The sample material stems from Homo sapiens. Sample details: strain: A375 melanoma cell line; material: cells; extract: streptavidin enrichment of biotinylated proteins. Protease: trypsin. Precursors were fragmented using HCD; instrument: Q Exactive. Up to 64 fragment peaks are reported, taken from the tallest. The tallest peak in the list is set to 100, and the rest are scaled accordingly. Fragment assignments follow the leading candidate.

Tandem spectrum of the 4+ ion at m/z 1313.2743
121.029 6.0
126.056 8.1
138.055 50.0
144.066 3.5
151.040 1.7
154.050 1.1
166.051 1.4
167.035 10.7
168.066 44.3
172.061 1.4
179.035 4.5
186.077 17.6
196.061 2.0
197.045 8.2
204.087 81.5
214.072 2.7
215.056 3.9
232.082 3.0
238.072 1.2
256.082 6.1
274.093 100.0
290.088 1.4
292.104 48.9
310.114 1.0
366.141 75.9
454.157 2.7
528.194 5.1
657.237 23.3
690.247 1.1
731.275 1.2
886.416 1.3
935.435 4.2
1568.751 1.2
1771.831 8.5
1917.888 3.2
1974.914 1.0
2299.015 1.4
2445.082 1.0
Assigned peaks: no ion series assigned
Proposed peptide: no peptide assigned
Precursor neutral mass: 5249.068 Da